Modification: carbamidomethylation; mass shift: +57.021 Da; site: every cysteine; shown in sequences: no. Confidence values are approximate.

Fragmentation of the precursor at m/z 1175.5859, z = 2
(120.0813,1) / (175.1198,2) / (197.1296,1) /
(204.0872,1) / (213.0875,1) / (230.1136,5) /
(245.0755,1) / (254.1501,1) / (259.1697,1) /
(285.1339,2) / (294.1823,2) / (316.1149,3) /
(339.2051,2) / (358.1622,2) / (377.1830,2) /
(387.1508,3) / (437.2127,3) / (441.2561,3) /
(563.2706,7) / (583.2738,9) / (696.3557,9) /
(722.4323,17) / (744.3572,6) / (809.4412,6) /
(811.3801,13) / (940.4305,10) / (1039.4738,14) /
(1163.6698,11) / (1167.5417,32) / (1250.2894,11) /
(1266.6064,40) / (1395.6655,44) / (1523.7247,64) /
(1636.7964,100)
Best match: IDEAATILQEVQVETFGAMER - confident
Modifications: none; Molecular formula: C101H164N26O36S; Calculated mass: 2349.1522 Da; Share of listed intensity explained: 84%; Backbone bonds with an ion: 11 of 20; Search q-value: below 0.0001; Precursor neutral mass: 2349.157 Da; Residues the ladder does not order: I1-E3, A4-I7, T15-F16, G17-E20
Fragment annotation:
120.0813	immonium F
175.1198	y1
245.0755	int. DE
316.1149	int. DEA
358.1622	b3
377.1830	int. TFGA
387.1508	int. DEAA
563.2706	y5
583.2738	b6-H2O
696.3557	b7-H2O
809.4412	b8-H2O
811.3801	y7
940.4305	y8
1039.4738	y9
1167.5417	y10
1266.6064	y11
1395.6655	y12
1523.7247	y13
1636.7964	y14

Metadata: Organisms in this study: Homo sapiens and Toxoplasma gondii RH. Recorded for this sample: strain: RH AP2XII-1 mAID / AP2XI-2 mAID; material: infected human foreskin fibroblast cells; genotype: AP2XII-1 and AP2XI-2 conditional double knockdown (auxin-inducible degron); treatment: indole-3-acetic acid (AP2 depletion); time: 48 h; medium: DMEM with 10% fetal bovine serum. Proteolysis was carried out with trypsin. Acquisition instrument: Q Exactive HF.